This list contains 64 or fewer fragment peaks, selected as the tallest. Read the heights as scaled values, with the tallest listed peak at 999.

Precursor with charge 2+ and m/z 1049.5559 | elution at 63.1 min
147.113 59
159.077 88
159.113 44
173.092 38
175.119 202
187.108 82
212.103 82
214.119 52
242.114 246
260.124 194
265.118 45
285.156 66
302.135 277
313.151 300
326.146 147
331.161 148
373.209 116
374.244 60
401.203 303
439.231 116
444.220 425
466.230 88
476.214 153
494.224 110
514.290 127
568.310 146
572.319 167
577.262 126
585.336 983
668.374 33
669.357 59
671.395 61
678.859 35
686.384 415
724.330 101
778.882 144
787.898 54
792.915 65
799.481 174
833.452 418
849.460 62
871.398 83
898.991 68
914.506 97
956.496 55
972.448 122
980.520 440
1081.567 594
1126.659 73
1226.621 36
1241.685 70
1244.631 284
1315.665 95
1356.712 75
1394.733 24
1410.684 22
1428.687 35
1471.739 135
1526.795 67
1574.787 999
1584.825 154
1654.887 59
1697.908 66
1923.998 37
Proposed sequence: SVDVILDDDLVDKVKPGDR
How sure: high, 99%
Formula: C90H152N24O33; Precursor error: +0.9 ppm; Bonds covered: 13 of 18; From protein: DNA replication licensing factor MCM3 (Mcm3, P25206); Organism: Mus musculus; Order not shown by the fragments: S1-V2, L10-V11, K13-V14, P16-D18
What each peak is: y1 175.119, y4 444.220, y5 572.319, y7 799.481, y8 914.506, y10 1126.659, y11 1241.685, y12 1356.712, y12^2 678.859, y13 1471.739, y14 1584.825, y14^2 792.915, y15 1697.908, y15^2 849.460, y16^2 898.991, y17^2 956.496, b2 187.108, b3 302.135, b4 401.203, b5 514.290, b9 972.448, b14 1526.795, b15 1654.887, b18 1923.998, a2 159.113, a4 373.209

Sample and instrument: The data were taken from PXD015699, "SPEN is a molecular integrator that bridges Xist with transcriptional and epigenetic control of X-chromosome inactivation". Species: Mus musculus. The sample: material: nuclear extract; extract: GFP-trap immunoprecipitate. Protein cleavage by trypsin. MS/MS on Q Exactive HF-X, fragmentation by HCD.